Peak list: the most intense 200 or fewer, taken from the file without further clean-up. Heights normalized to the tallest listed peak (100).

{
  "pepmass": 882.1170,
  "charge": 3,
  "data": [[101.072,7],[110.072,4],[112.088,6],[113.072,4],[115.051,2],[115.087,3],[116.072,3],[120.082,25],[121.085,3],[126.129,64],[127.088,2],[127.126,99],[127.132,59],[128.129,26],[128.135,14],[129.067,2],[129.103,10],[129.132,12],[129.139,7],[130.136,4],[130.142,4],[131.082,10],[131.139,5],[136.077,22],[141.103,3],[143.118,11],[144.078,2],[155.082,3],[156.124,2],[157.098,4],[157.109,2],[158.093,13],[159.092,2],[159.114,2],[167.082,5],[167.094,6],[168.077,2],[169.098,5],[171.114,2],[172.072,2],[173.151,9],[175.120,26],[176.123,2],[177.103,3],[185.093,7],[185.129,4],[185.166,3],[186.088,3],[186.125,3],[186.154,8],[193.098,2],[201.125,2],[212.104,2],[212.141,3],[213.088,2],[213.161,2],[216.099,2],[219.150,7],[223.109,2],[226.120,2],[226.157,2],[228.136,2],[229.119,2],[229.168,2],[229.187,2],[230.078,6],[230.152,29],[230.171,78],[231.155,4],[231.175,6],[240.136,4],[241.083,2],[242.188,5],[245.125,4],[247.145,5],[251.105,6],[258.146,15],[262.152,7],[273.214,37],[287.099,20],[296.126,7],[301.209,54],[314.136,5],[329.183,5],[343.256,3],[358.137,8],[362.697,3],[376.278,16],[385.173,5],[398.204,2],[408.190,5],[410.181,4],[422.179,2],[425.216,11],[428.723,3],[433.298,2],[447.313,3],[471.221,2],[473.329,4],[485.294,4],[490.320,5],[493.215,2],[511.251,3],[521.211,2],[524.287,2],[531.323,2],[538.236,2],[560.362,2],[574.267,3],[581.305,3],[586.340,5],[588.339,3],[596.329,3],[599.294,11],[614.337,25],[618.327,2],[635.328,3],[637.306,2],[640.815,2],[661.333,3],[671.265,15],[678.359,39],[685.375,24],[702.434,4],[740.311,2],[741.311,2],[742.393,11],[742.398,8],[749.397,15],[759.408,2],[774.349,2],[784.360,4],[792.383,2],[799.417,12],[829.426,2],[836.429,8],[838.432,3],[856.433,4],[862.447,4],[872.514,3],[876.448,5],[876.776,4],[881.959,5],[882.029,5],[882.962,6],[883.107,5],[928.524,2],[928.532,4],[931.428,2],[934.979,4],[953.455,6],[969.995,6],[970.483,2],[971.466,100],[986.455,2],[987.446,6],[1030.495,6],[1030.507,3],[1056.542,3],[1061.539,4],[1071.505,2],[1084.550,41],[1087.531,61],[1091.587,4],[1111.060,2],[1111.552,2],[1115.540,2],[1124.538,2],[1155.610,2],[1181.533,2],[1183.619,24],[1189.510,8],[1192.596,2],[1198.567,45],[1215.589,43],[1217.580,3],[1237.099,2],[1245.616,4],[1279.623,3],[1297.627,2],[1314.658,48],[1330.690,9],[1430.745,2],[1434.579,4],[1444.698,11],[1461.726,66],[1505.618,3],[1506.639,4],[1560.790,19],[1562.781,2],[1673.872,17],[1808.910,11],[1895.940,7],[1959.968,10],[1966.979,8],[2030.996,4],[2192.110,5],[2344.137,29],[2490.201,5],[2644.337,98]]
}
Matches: {"[+229.1629]-APSEAGGGDLVFVQGH[+57.0215]SAPGVYSR": "75%"}
Precursor neutral mass: 2643.329 Da
Peak identities:
- 175.120: y1
- 262.152: y2
- 425.216: y3
- 524.287: y4
- 581.305: y5
- 678.359: y6
- 749.397: y7
- 836.429: y8
- 1030.507: y9
- 1087.531: y10
- 1215.589: y11
- 1314.658: y12
- 1461.726: y13
- 1560.790: y14
- 1673.872: y15
- 1959.968: y19
- 2030.996: y20
- 2344.137: y23
- 301.209: b1
- 485.294: b3
- 614.337: b4
- 685.375: b5
- 742.393: b6
- 799.417: b7
- 856.433: b8
- 971.466: b9
- 1084.550: b10
- 1183.619: b11
- 1330.690: b12
- 1808.910: b16
- 1895.940: b17
- 1966.979: b18
- 157.109: y1-H2O
- 158.093: y1-NH3
- 245.125: y2-NH3
- 408.190: y3-NH3
- 661.333: y6-NH3
- 1198.567: y11-NH3
- 599.294: y11-H2O(2+)
- 1297.627: y12-NH3
- 1444.698: y13-NH3
- 1115.540: y22-NH3(2+)
- 596.329: b4-H2O
- 838.432: b8-H2O
- 953.455: b9-H2O
- 273.214: a1
- 586.340: a4
- 876.448: parent-NH3(3+)
- 2644.337: parent
- 115.051: int GG
- 127.088: int PG-CO
- 129.067: int AG
- 129.103: int GV-CO
- 141.103: int AP-CO
- 155.082: int PG
- 157.098: int GV
- 167.082: int PS-H2O
- 169.098: int AP
- 172.072: int GGG
- 185.093: int PS
- 185.166: int LV-CO
- 186.088: int QG
- 201.125: int DL-CO
- 213.161: int LV
- 219.150: int VF-CO
- 223.109: int YS-CO
- 226.120: int APG
- 228.136: int VQ
- 229.119: int DL
- 230.078: int GGD
- 247.145: int VF
- 251.105: int YS
- 287.099: int GGGD
- 296.126: int PSE-H2O
- 314.136: int PSE
- 385.173: int PSEA
- 410.181: int GH[+57.0215]SA
- 101.072: immonium Q
- 110.072: immonium H
- 112.088: immonium R-NH3
- 120.082: immonium F
- 136.077: immonium Y
- 230.171: whole tag
- 126.129: reporter
- 127.126: reporter
- 127.132: reporter
- 128.129: reporter
- 128.135: reporter
- 129.132: reporter
- 129.139: reporter
- 130.136: reporter
- 130.142: reporter
- 131.139: reporter
- 121.085: immonium F iso1
- 176.123: y1 iso1
- 231.175: whole tag iso1
- 876.776: parent-NH3(3+) iso1

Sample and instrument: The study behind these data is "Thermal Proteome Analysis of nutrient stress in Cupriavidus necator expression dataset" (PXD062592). The sample was taken from Cupriavidus necator H16. Experimental condition: strain: H16; material: cells. The digest was prepared with trypsin. The experiment used Q Exactive as its mass spectrometer. Peaks come from MaxQuant's processed lists, in which most multiply charged fragments are given as 1+.